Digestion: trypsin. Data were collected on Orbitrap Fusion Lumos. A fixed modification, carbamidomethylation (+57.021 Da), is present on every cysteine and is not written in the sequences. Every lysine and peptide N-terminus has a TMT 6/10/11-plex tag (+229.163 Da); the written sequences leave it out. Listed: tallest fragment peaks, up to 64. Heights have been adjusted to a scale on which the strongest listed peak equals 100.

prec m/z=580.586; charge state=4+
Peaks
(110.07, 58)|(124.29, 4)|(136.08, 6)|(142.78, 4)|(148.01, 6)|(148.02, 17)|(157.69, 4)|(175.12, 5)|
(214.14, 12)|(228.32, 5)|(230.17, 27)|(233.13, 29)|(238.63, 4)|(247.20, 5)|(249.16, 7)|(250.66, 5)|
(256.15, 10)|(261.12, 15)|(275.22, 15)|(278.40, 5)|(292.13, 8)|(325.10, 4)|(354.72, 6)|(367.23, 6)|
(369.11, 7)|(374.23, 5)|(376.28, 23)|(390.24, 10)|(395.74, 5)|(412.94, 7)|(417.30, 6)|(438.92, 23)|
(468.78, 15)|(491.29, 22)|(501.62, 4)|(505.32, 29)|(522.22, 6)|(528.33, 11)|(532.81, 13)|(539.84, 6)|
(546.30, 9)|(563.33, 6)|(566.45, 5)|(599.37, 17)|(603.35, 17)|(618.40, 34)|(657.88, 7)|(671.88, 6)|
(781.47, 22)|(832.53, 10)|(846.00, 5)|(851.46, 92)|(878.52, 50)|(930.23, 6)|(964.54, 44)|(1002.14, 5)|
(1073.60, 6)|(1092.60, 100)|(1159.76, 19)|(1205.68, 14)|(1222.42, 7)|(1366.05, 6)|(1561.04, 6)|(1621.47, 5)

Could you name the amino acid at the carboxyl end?
K, lysine.

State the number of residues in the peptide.
16 residues in total.

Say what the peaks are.
376.28 y1
505.32 y2
618.40 y3
781.47 y4
878.52 y5
528.33 b3
599.37 b4
851.46 b6
964.54 b7
1092.60 b8
1205.68 b9
603.35 b9++
671.88 b10++
233.13 internal PY-CO
261.12 internal PY
110.07 imm(H)
136.08 imm(Y)
230.17 intact tag

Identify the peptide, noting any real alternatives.
IGQAHDIQIHVPYLEK
Confidence: firm, 99%
Could also be: none close

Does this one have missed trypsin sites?
Zero.

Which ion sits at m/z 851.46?
The ion b6 gives the peak at m/z 851.46; it corresponds to the first 6 residues (IGQAHD), charge 1+.